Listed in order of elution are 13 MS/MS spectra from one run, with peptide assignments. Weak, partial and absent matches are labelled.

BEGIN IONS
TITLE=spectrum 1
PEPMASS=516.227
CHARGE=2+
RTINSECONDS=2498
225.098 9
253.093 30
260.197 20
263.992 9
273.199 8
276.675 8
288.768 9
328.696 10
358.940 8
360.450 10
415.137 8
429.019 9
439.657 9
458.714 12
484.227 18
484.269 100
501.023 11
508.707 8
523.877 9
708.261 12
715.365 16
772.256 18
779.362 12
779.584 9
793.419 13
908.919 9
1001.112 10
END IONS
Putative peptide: no peptide assigned

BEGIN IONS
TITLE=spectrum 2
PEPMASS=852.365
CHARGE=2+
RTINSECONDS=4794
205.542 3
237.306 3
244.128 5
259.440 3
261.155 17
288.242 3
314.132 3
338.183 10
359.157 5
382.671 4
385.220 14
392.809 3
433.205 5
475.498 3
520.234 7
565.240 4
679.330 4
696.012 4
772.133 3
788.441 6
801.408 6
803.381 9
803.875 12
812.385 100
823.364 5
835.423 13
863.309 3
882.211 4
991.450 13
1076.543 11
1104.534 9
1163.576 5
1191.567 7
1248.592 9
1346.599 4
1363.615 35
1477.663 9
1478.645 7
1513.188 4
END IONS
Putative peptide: no peptide assigned

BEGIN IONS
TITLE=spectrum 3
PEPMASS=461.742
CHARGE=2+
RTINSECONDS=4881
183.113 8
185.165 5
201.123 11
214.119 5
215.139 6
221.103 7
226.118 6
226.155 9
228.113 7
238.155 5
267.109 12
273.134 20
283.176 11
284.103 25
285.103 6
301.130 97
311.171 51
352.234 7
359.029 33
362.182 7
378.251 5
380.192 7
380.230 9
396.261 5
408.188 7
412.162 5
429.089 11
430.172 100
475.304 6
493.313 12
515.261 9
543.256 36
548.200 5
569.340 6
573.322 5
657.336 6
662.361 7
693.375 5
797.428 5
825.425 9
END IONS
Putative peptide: MELM[Oxidation]AAIK
Conf.: long shot, 25%
Not ruled out: M[Oxidation]ELMAAIK - long shot, 20%
The peaks do not settle the modification site.
Explained peaks for the leading candidate: none

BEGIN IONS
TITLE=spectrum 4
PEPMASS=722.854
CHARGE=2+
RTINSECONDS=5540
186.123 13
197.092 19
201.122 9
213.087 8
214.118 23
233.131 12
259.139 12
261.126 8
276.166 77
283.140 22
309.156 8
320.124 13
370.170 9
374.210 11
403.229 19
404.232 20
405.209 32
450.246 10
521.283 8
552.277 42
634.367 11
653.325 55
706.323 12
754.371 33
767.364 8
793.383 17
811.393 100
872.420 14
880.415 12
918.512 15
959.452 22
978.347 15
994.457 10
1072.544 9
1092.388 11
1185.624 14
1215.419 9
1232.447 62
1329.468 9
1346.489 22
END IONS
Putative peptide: none found

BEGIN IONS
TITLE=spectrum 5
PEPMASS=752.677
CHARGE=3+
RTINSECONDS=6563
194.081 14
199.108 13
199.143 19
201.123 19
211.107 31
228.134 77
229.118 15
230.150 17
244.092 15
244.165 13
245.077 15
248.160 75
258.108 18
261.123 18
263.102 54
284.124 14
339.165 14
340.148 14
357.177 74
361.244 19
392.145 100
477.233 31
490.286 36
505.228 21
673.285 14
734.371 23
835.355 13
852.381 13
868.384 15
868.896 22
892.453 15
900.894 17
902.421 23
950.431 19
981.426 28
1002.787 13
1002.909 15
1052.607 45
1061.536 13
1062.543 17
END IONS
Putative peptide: not identified

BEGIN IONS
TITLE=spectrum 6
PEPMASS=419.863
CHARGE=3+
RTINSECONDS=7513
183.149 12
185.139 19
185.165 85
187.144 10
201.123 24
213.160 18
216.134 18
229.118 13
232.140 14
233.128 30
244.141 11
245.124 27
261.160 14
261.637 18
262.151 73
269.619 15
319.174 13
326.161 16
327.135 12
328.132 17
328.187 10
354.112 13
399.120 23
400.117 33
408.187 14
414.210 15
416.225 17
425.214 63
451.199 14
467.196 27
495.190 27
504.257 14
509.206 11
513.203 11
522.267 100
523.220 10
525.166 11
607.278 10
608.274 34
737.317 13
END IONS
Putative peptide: not identified

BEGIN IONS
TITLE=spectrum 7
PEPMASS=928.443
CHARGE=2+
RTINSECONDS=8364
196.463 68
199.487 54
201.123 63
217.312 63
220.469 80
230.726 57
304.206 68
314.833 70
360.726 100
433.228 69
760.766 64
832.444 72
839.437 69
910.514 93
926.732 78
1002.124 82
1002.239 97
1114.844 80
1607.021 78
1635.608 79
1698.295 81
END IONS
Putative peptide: no reliable match

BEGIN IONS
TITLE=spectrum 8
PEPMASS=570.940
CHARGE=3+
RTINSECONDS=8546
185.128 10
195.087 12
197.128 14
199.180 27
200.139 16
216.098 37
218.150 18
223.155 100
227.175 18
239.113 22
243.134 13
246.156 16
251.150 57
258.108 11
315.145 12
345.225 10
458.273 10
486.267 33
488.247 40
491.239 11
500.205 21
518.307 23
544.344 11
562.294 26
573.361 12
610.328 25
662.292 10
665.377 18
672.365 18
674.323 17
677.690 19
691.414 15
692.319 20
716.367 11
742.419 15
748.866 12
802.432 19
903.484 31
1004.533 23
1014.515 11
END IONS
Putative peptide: unknown

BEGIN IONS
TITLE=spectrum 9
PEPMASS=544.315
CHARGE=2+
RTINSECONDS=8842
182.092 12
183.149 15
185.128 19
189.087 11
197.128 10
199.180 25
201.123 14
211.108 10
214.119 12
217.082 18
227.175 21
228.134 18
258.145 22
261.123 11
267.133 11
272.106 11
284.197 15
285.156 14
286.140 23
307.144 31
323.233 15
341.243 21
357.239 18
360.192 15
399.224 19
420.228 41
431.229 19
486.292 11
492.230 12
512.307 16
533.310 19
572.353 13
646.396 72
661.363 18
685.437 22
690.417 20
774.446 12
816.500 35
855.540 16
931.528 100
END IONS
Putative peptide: MTGIIGNLLR
Conf.: likely, 75%
Explained peaks:
- 272.11: b3-18
- 572.35: y5
- 685.44: y6
- 855.54: y8

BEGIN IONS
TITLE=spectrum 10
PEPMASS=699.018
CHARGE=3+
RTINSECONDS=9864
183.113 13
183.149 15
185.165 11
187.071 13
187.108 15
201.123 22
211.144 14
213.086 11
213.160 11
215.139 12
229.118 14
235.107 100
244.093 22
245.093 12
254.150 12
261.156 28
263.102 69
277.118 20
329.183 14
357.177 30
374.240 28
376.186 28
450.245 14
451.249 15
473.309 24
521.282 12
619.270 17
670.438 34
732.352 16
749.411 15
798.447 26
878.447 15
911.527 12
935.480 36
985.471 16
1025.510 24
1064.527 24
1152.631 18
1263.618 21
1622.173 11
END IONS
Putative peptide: no confident match
Several fragments fit a peptide of similar m/z: DFLAGDIVAQEGEFEVLNK, charge 3, m/z 698.69; its peaks: y2 261.16, b2 263.10, y3 374.24, b3 376.19, y4 473.31, b6 619.27, b7 732.35, y8 935.48, y9 1064.53, y11 1263.62

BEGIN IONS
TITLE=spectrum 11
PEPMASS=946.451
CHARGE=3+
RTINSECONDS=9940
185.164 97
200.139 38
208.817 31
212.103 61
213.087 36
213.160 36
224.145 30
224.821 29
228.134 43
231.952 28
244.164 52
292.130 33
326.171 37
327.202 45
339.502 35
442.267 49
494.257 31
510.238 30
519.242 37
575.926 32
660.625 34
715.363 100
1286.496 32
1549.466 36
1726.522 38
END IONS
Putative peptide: no peptide assigned

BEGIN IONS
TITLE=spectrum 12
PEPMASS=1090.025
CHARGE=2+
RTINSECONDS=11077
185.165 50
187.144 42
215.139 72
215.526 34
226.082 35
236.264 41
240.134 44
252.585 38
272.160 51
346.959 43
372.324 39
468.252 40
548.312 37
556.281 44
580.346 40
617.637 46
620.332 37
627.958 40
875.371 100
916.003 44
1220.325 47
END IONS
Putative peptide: no peptide assigned

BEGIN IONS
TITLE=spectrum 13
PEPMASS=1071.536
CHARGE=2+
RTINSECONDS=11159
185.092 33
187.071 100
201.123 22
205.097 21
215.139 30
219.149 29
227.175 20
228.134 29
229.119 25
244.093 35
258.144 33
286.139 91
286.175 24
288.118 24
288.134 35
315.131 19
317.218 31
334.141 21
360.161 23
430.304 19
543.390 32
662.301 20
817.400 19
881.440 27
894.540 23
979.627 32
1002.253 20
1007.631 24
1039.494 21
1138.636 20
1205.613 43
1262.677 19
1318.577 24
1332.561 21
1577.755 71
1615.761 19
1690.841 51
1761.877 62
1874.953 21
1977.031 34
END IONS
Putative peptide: unknown

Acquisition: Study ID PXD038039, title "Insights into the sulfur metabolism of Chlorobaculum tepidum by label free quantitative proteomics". Sample origin: Chlorobaculum tepidum TLS. Recorded for this sample: material: whole cell lysate; time: 20 hours post incubation. For digestion, trypsin was used. The fragments were produced by HCD.